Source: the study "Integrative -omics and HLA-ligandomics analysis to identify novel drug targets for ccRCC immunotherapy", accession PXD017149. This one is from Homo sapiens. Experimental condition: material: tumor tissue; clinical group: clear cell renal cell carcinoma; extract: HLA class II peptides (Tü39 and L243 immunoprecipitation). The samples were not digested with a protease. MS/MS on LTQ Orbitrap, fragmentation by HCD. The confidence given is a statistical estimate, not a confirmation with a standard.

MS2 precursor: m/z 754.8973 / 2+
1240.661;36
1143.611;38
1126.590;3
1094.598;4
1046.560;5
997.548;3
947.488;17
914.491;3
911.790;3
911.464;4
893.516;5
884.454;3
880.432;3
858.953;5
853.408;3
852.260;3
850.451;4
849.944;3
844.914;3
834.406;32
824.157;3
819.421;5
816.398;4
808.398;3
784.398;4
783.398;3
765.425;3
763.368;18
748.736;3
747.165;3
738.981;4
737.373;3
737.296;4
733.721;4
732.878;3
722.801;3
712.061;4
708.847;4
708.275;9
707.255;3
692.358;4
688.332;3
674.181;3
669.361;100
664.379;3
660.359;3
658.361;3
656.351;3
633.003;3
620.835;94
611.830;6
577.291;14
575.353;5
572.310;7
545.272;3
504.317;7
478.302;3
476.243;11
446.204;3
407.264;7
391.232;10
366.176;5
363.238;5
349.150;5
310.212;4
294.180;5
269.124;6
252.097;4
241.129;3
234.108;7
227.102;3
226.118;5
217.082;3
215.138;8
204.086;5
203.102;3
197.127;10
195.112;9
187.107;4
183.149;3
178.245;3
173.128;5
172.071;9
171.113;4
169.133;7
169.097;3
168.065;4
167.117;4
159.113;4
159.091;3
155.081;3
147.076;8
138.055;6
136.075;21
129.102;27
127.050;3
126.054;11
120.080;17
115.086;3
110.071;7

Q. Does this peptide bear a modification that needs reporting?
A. Modifications to report: none.

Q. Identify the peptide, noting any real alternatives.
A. GNPPPVIAWTKGGSQ
Probability correct: 98%

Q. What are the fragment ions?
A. y13^2 at 669.361, y12^2 at 620.835, y11 at 1143.611, y12 at 1240.661, y8 at 834.406, y7 at 763.368, y9 at 947.488, y6 at 577.291, y5 at 476.243, internal PV at 197.127, internal PPPV at 391.232, internal PP at 195.112, b2 at 172.071, y1 at 147.076, internal PV-28 at 169.133, y11^2 at 572.310, internal PPPVI at 504.317, internal PPVI at 407.264, y2 at 234.108, y12-18^2 at 611.830, b3 at 269.124, b4 at 366.176, y10 at 1046.560, internal PPV at 294.180, internal PPPVIA at 575.353, b4-17 at 349.150, y8-18 at 816.398, b3-17 at 252.097, internal PP-28 at 167.117, internal PVI at 310.212, b6-17 at 545.272, b9-18 at 914.491, b5-17 at 446.204, Imm-W at 159.091, y11-17 at 1126.590, internal PPVIA at 478.302, y2-17 at 217.082, a3 at 241.129, y13-18^2 at 660.359, internal PPVIAW at 664.379

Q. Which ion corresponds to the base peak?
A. That's y13^2 at m/z 669.361, in other words the last 13 residues (PPPVIAWTKGGSQ), charge 2+.

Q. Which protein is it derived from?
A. Peroxidasin homolog (PXDN, Q92626), residues 458 to 472.

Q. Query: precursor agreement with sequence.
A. A theoretical m/z of 754.8964 puts the error at +1.1 ppm.

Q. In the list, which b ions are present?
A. b2, b3 and b4.